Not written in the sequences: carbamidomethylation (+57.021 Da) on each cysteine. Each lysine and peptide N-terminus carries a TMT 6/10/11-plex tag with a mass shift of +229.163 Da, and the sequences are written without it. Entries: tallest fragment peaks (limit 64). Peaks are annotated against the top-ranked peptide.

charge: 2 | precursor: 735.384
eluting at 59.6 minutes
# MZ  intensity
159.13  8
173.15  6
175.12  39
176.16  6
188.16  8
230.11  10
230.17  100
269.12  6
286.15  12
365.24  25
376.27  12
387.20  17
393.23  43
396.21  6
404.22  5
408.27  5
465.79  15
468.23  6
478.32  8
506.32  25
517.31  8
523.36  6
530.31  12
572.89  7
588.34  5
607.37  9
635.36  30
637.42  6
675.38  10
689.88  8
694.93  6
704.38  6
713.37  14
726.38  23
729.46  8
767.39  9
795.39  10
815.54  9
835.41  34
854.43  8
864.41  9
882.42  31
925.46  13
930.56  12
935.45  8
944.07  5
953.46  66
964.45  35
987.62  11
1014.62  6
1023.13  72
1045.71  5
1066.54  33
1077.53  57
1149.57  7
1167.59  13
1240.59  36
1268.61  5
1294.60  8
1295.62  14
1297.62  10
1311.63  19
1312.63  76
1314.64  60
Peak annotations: y1 +R at 175.12; y3 +TQ at 404.22; y4 +L at 517.31; y5 +A at 588.34; y6 +S at 675.38; y7 +C at 835.41; y8 +E at 964.45; y9 +L at 1077.53; b1 +Y at 393.23; b2 +L at 506.32; b3 +E at 635.36; b4 +C at 795.39; b5 +S at 882.42; b6 +A at 953.46; b7 +L at 1066.54; b8 +T at 1167.59; y2-NH3 at 286.15; y3-NH3 at 387.20; b5-H2O at 864.41; b6-H2O at 935.45; b8-H2O at 1149.57; a1 at 365.24; a2 at 478.32; a3 at 607.37; a4 at 767.39; a5 at 854.43; a6 at 925.46; precursor-H2O++ at 726.38; int. TQ at 230.11; cleaved tag at 230.17
Proposed sequence: YLECSALTQR
Probability: 0.99
PTMs: only the fixed ones; Formula: C60[13C]4H105N16[15N]O20S; Intensity explained: 58%; Cleavages seen: 9 of 9; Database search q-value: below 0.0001; Observed mass: 1468.753 Da

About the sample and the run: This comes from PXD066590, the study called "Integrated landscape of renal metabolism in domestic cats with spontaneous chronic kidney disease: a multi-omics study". The analysed material came from Felis catus. The sample: material: kidney cortex. Protein digestion was performed with trypsin. The instrument in this experiment was Orbitrap Fusion Lumos.